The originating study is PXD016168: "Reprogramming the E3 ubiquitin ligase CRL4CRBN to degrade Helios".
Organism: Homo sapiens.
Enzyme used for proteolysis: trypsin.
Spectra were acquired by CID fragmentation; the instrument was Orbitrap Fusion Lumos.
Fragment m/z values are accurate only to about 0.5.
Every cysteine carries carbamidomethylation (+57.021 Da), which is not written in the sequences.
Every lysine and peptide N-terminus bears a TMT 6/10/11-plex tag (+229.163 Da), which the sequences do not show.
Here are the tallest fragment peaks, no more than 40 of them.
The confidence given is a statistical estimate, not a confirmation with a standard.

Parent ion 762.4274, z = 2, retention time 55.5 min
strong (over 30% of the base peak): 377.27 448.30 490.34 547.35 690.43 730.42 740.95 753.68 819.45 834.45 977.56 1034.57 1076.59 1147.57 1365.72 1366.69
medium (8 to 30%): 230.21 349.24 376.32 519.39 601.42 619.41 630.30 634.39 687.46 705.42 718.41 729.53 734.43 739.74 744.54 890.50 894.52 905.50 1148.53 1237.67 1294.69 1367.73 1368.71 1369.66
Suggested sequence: FAVSAEAENK
Confidence: very strong, 99%
Modified residues: only the fixed ones | Precursor error: +0.4 ppm | Share of listed intensity explained: 65% | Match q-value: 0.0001 | From protein: Protein KHNYN (KHNYN, O15037) | Residues: 14-23 | Organism: Homo sapiens | Measured neutral mass: 1522.840 Da | Residues whose order the peaks leave open: none
What each peak is:
349.24 a1
376.32 y1
377.27 b1
448.30 b2
490.34 y2
519.39 a3
547.35 b3
601.42 y3-H2O
619.41 y3
634.39 b4
687.46 b5-H2O
690.43 y4
705.42 b5
753.68 precursor-H2O++
819.45 y5
834.45 b6
890.50 y6
905.50 b7
977.56 y7
1034.57 b8
1076.59 y8
1147.57 y9